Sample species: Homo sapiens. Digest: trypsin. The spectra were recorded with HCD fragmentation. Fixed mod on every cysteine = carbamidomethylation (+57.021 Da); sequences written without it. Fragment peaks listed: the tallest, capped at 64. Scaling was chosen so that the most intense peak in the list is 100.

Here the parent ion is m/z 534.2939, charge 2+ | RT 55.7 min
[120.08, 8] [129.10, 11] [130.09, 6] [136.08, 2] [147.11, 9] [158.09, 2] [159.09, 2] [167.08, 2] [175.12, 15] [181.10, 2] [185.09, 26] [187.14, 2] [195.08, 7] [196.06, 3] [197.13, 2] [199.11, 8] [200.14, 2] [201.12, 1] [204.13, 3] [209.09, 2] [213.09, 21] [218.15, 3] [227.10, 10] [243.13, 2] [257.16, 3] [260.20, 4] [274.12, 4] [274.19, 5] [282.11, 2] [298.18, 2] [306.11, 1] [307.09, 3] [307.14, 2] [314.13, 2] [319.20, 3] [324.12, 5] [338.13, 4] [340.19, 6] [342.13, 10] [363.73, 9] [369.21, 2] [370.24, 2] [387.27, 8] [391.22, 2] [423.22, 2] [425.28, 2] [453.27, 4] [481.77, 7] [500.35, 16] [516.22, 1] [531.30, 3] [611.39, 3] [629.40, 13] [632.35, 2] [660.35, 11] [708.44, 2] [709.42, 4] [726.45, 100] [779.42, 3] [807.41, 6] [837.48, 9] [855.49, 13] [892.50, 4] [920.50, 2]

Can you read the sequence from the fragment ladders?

In neutral form, the 2+ precursor at m/z 534.2939 has a mass of 1066.573 Da.

The y ions, taken from the C-terminus, build up from water plus a proton (19.018):
y1 175.12: +156.10 = R
y2 274.19: +99.07 = V
y3 387.27: +113.08 = L/I
y4 500.35: +113.08 = L/I
y5 629.40: +129.05 = E
y6 726.45: +97.05 = P
y7 855.49: +129.04 = E
From the final y ion to the full peptide (MH+): 212.09 = a gap that may be D + P (this step gives no order)

With a proton (1.007) as the starting point, the b ladder from the N-terminus reads:
b2 213.09: +212.08 = a gap that may be D + P (this step gives no order)
b3 342.13: +129.04 = E

From these steps alone: <gap 212.08>EPELLVR. Read L as L or I.

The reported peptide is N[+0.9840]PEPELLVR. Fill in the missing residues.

The gap of 212.08 is N[+0.9840]P, calculated 212.080.
Calculated mass 1066.566 Da; observed 1066.573 Da.

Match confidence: 99%
Fragment matches: 158.09 y1-NH3; 175.12 y1; 185.09 a2; 195.08 b2-H2O; 196.06 b2-NH3; 199.11 internal PE-CO; 209.09 internal PE-H2O; 213.09 b2; 227.10 internal PE; 243.13 internal EL; 257.16 y2-NH3; 274.19 y2; 314.13 a3; 324.12 b3-H2O; 340.19 internal PEL; 342.13 b3; 363.73 y6^2; 370.24 y3-NH3; 387.27 y3; 453.27 internal PELL; 500.35 y4; 611.39 y5-H2O; 629.40 y5; 708.44 y6-H2O; 709.42 y6-NH3; 726.45 y6; 837.48 y7-H2O; 855.49 y7